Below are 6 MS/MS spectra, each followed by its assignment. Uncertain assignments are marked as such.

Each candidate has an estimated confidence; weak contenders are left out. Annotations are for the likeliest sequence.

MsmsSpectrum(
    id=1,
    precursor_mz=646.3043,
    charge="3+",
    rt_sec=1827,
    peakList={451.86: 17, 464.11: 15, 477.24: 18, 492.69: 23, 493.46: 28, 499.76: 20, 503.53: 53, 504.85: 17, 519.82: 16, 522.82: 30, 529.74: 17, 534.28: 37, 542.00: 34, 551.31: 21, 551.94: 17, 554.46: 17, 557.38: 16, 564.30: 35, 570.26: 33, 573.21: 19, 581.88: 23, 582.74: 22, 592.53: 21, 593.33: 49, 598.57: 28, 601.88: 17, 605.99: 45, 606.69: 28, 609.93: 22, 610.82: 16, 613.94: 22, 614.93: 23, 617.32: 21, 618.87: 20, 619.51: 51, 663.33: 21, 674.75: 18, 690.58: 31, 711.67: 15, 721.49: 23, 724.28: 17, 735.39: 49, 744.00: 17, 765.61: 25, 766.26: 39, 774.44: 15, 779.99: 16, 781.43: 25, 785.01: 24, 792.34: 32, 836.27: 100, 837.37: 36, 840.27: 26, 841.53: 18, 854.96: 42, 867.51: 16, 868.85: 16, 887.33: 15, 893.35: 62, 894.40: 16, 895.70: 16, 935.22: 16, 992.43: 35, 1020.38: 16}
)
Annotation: 477.24 -> y4, 522.82 -> b10^2+, 534.28 -> y5, 570.26 -> y10^2+, 573.21 -> b11^2+, 663.33 -> y6, 792.34 -> y7, 893.35 -> y8, 894.40 -> y8 M+1, 992.43 -> y9
Call: QNKAEGLGM[Oxidation]VTEEGSGE[Carbamidomethyl]K
Match probability: 0.40
Not ruled out: [Carbamidomethyl]-QNKAEGLGM[Oxidation]VTEEGSGEK (prob. 0.05); something else (prob. 0.55)
Localization is not certain.
Measured neutral mass: 1935.891 Da

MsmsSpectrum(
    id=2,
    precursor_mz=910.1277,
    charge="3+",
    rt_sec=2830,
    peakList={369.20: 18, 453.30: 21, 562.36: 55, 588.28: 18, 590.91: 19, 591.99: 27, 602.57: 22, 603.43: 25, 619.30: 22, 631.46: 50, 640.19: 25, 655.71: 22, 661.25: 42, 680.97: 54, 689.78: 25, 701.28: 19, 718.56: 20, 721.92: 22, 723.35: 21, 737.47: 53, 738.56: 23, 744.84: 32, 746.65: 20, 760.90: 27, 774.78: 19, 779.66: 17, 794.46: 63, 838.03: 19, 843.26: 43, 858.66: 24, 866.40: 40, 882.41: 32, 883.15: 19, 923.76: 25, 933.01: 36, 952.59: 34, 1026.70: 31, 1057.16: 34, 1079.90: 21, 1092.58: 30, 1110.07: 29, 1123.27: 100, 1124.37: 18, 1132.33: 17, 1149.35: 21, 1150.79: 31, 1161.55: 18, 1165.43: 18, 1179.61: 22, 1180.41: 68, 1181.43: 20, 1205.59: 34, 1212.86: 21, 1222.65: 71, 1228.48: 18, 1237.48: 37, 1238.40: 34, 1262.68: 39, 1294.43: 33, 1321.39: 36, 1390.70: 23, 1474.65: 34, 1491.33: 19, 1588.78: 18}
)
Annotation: 562.36 -> y11^2+, 619.30 -> y12^2+, 689.78 -> b12^2+, 737.47 -> b13-H2O^2+, 746.65 -> b13^2+, 794.46 -> b7, 882.41 -> y8, 952.59 -> b18^2+, 1026.70 -> y10, 1079.90 -> b21-H2O^2+ or b21-NH3^2+, 1092.58 -> b9-NH3, 1123.27 -> y11, 1124.37 -> y11 M+1, 1205.59 -> b10-NH3, 1222.65 -> b10, 1237.48 -> y12, 1238.40 -> y12 M+1, 1262.68 -> b11-NH3
Call: [Carbamidomethyl]-QRPGQGLEWIGVINPGSGGTNYNEK
Match probability: 0.30
Not ruled out: something else (prob. 0.70)
Measured neutral mass: 2727.361 Da

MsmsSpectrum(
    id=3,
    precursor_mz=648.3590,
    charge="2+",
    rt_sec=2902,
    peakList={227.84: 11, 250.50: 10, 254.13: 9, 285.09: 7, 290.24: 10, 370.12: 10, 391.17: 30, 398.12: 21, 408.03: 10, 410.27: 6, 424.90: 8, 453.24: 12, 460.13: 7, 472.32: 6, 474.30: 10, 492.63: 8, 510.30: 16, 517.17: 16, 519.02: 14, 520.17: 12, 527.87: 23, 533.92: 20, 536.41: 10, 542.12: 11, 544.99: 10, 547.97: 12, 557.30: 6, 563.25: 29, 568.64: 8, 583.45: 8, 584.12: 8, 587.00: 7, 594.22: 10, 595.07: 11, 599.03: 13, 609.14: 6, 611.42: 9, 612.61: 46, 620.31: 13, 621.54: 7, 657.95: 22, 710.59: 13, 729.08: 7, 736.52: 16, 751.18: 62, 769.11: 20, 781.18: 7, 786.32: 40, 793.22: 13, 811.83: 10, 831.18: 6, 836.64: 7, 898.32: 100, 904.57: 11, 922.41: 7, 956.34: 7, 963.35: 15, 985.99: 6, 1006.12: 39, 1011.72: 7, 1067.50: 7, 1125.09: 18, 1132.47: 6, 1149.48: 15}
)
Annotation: 285.09 -> b3, 290.24 -> y2, 370.12 -> a4, 398.12 -> b4, 453.24 -> y3, 510.30 -> y4, 544.99 -> b5, 563.25 -> y9^2+, 612.61 -> y10^2+, 751.18 -> y6, 786.32 -> b7, 898.32 -> y7, 1006.12 -> b9, 1132.47 -> b10-NH3, 1149.48 -> b10
Call: AVNLFLQGYE[Methyl]K
Match probability: 0.90
Formula: C61H94N14O17
Matched intensity: 44%
From protein: Ryanodine receptor 2 (Ryr2, E9Q401)
Measured neutral mass: 1294.703 Da

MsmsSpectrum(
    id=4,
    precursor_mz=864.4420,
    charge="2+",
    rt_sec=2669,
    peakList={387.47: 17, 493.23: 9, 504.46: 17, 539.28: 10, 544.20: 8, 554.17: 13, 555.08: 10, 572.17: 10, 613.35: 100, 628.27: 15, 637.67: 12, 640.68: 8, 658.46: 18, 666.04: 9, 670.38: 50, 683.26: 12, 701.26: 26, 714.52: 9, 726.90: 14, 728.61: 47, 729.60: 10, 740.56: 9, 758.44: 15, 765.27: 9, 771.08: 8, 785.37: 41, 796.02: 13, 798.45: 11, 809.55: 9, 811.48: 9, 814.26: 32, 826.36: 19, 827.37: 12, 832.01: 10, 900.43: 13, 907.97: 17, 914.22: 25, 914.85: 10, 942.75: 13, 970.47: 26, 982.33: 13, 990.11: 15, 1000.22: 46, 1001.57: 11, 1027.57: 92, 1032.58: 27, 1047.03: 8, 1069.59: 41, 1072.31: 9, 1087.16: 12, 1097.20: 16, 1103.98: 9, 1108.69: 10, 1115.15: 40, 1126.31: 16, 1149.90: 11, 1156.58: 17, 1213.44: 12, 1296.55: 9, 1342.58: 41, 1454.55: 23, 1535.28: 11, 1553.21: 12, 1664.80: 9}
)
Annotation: 613.35 -> y5, 683.26 -> b6-H2O, 701.26 -> b6, 728.61 -> y6, 729.60 -> y6 M+1, 814.26 -> b7, 914.22 -> y7, 982.33 -> b8-H2O, 1000.22 -> b8, 1027.57 -> y8, 1115.15 -> b9, 1126.31 -> y9, 1213.44 -> y10, 1342.58 -> y11, 1454.55 -> b12
Call: WAQESVIE[Carbamidomethyl]DPELVR
Match probability: 0.40
Not ruled out: [Carbamidomethyl]-WAQESVIEDPELVR (prob. 0.15); WAQE[Carbamidomethyl]SVIEDPELVR (prob. 0.05); WAQESVIED[Carbamidomethyl]PELVR (prob. 0.05); something else (prob. 0.35)
Localization is not certain.
Measured neutral mass: 1726.869 Da

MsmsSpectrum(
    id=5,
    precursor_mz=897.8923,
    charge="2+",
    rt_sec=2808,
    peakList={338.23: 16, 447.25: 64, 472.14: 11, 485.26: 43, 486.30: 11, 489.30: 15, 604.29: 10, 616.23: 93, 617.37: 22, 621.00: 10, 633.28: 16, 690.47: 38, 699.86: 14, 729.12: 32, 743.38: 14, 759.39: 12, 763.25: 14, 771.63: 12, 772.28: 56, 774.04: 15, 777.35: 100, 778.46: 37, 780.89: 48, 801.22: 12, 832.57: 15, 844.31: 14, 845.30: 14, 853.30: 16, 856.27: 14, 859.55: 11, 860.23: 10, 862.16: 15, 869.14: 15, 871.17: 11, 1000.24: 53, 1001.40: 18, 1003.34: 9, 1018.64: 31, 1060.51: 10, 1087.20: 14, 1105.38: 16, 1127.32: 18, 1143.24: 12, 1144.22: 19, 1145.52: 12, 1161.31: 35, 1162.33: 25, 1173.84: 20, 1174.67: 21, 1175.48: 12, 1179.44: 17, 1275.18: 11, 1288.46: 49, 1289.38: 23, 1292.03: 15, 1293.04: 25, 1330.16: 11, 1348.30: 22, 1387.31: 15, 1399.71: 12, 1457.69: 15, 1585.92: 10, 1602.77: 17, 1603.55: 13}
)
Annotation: 338.23 -> y2, 485.26 -> y3, 486.30 -> y3 M+1, 489.30 -> b5-H2O, 604.29 -> b6-NH3, 616.23 -> y4, 617.37 -> y4 M+1, 621.00 -> b6, 729.12 -> y5, 780.89 -> y13^2+, 844.31 -> y6, 1060.51 -> y8, 1161.31 -> b11-H2O, 1162.33 -> b11-H2O M+1, 1174.67 -> y9, 1175.48 -> y9 M+1, 1179.44 -> b11, 1288.46 -> y10, 1289.38 -> y10 M+1, 1457.69 -> b13
Call: SFGSQNNN[Deamidated]TDIMFYR
Match probability: 0.80
Not ruled out: SFGSQNN[Deamidated]NTDIMFYR (prob. 0.05); something else (prob. 0.15)
Localization is not certain.
From protein: Ryanodine receptor 2 (Ryr2, E9Q401)
Measured neutral mass: 1793.770 Da

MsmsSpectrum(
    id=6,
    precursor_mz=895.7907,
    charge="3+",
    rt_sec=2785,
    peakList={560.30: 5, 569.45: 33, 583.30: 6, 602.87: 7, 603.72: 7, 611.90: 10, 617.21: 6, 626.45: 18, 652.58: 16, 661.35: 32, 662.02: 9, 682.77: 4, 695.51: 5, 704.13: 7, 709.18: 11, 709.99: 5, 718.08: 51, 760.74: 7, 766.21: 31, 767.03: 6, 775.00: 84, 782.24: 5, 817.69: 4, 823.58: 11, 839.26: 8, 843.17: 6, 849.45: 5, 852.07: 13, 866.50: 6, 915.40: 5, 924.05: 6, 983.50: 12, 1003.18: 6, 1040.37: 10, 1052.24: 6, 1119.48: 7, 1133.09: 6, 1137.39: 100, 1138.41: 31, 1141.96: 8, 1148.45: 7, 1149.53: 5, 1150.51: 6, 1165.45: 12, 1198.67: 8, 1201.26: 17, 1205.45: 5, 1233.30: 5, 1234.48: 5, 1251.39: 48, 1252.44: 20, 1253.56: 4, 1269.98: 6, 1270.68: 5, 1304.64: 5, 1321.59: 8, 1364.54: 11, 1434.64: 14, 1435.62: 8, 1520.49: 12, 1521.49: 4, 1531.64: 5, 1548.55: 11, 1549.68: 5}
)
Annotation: 569.45 -> y11^2+, 583.30 -> b10^2+, 611.90 -> b11^2+, 626.45 -> y12^2+, 652.58 -> b12-H2O^2+ or b12-NH3^2+, 661.35 -> b12^2+, 682.77 -> y13^2+, 718.08 -> b13^2+, 760.74 -> y15^2+, 775.00 -> b14^2+, 782.24 -> y6, 823.58 -> b15^2+, 839.26 -> y7, 852.07 -> b16^2+, 924.05 -> b18^2+, 983.50 -> y9, 1040.37 -> y10, 1119.48 -> y11-H2O, 1137.39 -> y11, 1138.41 -> y11 M+1, 1148.45 -> b10-NH3, 1149.53 -> b10-NH3 M+1, 1165.45 -> b10, 1198.67 -> b23^2+, 1201.26 -> y23^2+, 1205.45 -> b11-NH3, 1251.39 -> y12, 1252.44 -> y12 M+1, 1321.59 -> b12, 1364.54 -> y13, 1434.64 -> b13, 1435.62 -> b13 M+1, 1520.49 -> y15, 1521.49 -> y15 M+1, 1531.64 -> b14-NH3
Call: QRPGQGLEWIGVINPGSGGTNYNE[Methyl]K
Match probability: 0.85
Not ruled out: something else (prob. 0.15)
Formula: C117H181N35O38
Matched intensity: 76%
Measured neutral mass: 2684.350 Da

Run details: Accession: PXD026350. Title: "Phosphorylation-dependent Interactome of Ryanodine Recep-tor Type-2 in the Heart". This one is from Mus musculus. Conditions of this sample: material: heart ventricle lysate. Proteins were subjected to digestion with trypsin. Tandem mass spectra were obtained on LTQ Orbitrap Discovery by means of CID fragmentation. Fragment m/z values are accurate only to about 0.5.